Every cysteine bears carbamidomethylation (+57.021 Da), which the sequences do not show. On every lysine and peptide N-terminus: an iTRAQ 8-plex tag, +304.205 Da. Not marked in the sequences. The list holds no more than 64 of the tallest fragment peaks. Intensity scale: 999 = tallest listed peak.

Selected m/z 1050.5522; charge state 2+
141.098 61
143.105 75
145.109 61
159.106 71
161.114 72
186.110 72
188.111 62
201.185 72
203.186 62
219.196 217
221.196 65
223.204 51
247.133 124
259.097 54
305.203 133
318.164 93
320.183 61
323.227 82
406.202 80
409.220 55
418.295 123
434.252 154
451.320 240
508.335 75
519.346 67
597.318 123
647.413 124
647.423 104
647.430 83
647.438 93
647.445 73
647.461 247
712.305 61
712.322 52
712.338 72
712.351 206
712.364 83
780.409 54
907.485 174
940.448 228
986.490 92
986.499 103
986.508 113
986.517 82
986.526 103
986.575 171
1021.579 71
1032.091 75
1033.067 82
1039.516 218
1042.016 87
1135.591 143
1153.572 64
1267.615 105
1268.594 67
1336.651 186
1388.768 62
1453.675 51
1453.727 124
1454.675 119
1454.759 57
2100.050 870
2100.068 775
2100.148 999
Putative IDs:
1. EYDVEVIDADPVK, firm, 99%
Modified residues: only the fixed ones
Molecular formula: C80[13C]14H150N20[15N]2O31
Theoretical neutral mass: 2099.1248 Da
Matched intensity: 17%
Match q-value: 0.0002
What each peak is: 451.320 is y1 | 647.438 is y3 | 1388.768 is y10 | 434.252 is b1 | 597.318 is b2 | 712.351 is b3 | 940.448 is b5 | 1039.516 is b6 | 1267.615 is b8 | 1453.675 is b10

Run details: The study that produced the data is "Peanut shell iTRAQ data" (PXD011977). Material from Arachis hypogaea was analysed. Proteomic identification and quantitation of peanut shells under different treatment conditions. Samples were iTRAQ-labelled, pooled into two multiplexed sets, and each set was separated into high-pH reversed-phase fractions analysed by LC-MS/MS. Experimental condition: run type: fraction series; material: shell; extract: high-pH reversed-phase peptide fraction; itraq channels: mixed treatment conditions. The protein sample was treated with trypsin for digestion. MS/MS acquired on TripleTOF 5600.